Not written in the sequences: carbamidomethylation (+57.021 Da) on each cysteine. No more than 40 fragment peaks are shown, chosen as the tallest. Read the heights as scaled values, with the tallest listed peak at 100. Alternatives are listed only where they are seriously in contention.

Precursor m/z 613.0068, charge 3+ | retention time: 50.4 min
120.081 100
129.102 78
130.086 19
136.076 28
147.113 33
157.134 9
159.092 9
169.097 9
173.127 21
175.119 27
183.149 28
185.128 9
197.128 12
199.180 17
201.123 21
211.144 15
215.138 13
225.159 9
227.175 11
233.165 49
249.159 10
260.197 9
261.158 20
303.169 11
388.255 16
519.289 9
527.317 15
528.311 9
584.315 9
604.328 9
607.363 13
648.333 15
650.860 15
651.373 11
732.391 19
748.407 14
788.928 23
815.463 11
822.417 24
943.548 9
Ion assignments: 147.113 y1, 260.197 y2, 388.255 y4, 815.463 y8, 943.548 y9, 650.860 y12++, 732.391 y13++, 788.928 y14++, 261.158 b2, 129.102 y1-H2O, 130.086 y1-NH3, 648.333 b5-H2O, 233.165 a2, 157.134 int LA-CO, 185.128 int LA, 199.180 int IL-CO, 227.175 int IL, 120.081 immonium F, 136.076 immonium Y
Best hit: FILYEDLKENLAAGIK
Posterior probability: 0.99
Modifications: none
Mass error: -2.6 ppm
Intensity explained: 62%
Backbone bonds with an ion: 8 of 15
Measured neutral mass: 1835.999 Da
Order not shown by the fragments: F1-I2, E5-L7, E9-A12, A13-G14

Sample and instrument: The sample: run type: standard. Fragmentation mode: HCD. No biological sample was used; the peptides were synthesised.